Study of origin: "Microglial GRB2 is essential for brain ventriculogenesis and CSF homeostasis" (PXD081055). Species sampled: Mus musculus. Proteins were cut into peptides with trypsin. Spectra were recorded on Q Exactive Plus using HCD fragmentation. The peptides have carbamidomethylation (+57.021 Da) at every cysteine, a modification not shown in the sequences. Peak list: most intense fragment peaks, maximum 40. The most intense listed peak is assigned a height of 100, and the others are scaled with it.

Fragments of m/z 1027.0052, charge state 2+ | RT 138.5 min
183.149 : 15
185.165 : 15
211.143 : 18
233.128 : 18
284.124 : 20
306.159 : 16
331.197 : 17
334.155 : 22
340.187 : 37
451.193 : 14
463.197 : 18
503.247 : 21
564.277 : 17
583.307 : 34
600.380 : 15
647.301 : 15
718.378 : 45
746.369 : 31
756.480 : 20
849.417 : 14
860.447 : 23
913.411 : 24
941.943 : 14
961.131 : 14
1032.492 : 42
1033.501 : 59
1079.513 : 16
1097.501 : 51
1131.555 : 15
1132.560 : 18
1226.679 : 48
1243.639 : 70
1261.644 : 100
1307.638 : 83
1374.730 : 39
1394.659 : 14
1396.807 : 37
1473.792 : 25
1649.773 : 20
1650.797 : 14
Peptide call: YPLESGVPLPSPMDLM[Oxidation]YK
Posterior probability: 60%
Other possibilities: YPLESGVPLPSPM[Oxidation]DLMYK (30%)
Same sequence; the site is what is uncertain.
Assignments for the leading candidate: y7 = 913.41; y9 = 1097.50; y11 = 1307.64; b4 = 503.25; b6 = 647.30; b7 = 746.37; y7-CH4SO = 849.42; y9-CH4SO = 1033.50; y11-CH4SO = 1243.64; a2 = 233.13; a7 = 718.38; internal-PLE = 340.19; internal-PLESGV = 583.31